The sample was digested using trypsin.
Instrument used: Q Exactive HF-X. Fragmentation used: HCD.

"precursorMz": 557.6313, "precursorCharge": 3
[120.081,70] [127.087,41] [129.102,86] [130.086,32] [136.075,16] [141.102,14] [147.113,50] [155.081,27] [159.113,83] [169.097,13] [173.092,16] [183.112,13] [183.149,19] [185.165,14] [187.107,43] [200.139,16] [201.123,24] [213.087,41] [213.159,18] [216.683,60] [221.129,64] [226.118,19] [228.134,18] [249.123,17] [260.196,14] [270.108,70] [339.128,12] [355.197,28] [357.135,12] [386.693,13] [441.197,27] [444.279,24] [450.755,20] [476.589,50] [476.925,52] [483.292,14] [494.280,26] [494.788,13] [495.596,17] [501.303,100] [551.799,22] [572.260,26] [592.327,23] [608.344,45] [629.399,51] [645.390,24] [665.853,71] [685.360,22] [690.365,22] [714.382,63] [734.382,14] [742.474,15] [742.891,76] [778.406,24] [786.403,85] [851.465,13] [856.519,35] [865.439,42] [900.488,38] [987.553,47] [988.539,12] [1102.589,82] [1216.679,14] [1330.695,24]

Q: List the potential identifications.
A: VSGPDLDMNLKGPSLK (confident)

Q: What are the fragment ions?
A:
147.113 → y1
260.196 → y2
444.279 → y4
501.303 → y5
629.399 → y6
742.474 → y7
856.519 → y8
987.553 → y9
494.280 → y9²⁺
1102.589 → y10
551.799 → y10²⁺
608.344 → y11²⁺
1330.695 → y12
665.853 → y12²⁺
714.382 → y13²⁺
476.589 → y13³⁺
742.891 → y14²⁺
495.596 → y14³⁺
786.403 → y15²⁺
187.107 → b2
129.102 → y1-H2O
130.086 → y1-NH3
483.292 → y5-H2O
734.382 → y14-NH3²⁺
169.097 → b2-H2O
226.118 → b3-H2O
159.113 → a2
127.087 → internal GP-CO
155.081 → internal GP
183.112 → internal SL-H2O
200.139 → internal NL-CO
201.123 → internal SL
213.087 → internal PD
228.134 → internal NL
270.108 → internal GPD
355.197 → internal GPSL
441.197 → internal PDLD
476.925 → y13³⁺ iso1